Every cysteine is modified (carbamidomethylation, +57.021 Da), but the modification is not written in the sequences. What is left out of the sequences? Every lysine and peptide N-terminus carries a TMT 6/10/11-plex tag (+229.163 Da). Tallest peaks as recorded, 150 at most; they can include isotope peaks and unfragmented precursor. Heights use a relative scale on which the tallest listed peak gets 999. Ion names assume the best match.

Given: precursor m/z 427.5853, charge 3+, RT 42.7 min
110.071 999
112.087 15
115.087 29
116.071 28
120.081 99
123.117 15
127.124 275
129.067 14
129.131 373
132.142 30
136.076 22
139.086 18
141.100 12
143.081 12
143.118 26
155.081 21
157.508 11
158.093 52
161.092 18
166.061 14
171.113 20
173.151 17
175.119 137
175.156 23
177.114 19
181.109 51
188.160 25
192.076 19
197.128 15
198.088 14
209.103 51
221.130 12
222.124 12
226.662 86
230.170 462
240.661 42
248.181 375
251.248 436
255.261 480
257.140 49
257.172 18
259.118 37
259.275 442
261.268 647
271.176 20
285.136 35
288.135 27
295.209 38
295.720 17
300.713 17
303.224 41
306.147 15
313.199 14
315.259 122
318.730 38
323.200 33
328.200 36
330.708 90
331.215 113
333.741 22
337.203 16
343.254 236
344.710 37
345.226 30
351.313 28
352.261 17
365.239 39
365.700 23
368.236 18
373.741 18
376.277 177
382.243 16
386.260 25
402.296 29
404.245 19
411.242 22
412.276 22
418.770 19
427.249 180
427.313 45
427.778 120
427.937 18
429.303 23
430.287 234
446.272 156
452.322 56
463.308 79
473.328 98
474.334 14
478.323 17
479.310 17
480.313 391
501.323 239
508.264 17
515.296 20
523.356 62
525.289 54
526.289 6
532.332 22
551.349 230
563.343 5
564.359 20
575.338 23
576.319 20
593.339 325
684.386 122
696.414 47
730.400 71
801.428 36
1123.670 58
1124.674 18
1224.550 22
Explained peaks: {"175.119": "y1", "345.226": "y3", "446.272": "y4", "593.339": "y5", "730.400": "y6", "365.700": "y6²⁺", "801.428": "y7", "343.254": "b1", "480.313": "b2", "240.661": "b2²⁺", "551.349": "b3", "344.710": "b4²⁺", "158.093": "y1-NH3", "271.176": "y2-NH3", "328.200": "y3-NH3", "575.338": "y5-H2O", "576.319": "y5-NH3", "315.259": "a1", "452.322": "a2", "523.356": "a3", "288.135": "FTG-H2O internal", "306.147": "FTG internal", "110.071": "immonium H", "112.087": "immonium R-NH3", "120.081": "immonium F", "230.170": "intact tag", "127.124": "reporter ion", "129.131": "reporter ion"}
First choice: IHAHFTGLR [99%]
Monoisotopic mass: 1279.7352 Da
Precursor mass error: -0.9 ppm
Explained intensity: 44%
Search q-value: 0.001
Organism: Mus musculus
Measured neutral mass: 1279.734 Da
Order not fixed by the main ion series: G7-L8

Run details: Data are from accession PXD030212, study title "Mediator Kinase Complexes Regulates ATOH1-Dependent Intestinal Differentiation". The specimen is from Mus musculus. Experimental condition: material: small intestinal organoids. Proteolytic enzyme: trypsin. These spectra were measured on Orbitrap Exploris 480.